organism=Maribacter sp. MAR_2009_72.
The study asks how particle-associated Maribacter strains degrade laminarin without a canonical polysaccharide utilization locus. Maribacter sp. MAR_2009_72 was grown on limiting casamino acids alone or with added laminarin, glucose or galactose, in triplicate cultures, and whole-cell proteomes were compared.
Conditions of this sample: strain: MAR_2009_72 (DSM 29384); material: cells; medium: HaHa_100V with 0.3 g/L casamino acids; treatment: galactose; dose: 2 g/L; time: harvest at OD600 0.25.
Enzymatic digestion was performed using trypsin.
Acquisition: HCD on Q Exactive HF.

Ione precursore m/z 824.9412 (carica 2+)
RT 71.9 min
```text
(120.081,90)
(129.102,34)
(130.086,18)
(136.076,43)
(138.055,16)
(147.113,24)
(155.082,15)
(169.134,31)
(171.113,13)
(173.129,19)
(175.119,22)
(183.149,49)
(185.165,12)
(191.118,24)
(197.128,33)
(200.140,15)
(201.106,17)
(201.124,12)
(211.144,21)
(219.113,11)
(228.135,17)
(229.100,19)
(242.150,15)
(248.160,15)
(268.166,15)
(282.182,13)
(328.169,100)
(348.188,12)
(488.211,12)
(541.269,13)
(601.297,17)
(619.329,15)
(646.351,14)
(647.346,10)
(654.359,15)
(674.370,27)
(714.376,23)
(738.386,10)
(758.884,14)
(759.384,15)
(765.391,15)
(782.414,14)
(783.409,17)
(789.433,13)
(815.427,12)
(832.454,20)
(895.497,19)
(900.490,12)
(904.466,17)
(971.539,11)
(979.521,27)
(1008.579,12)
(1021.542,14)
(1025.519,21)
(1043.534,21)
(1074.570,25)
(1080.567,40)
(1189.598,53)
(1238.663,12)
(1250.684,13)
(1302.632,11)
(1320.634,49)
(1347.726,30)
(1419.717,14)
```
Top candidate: GLMPGLTFSNE[Methyl]LISR - favoured
Explained peaks:
120.081: imm. F
171.113: b(2)
175.119: y(1)
268.166: PGL internal
674.370: y(12)++
815.427: y(7)-NH3
832.454: y(7)
904.466: b(9)
979.521: y(8)
1080.567: y(9)
1250.684: y(11)
1347.726: y(12)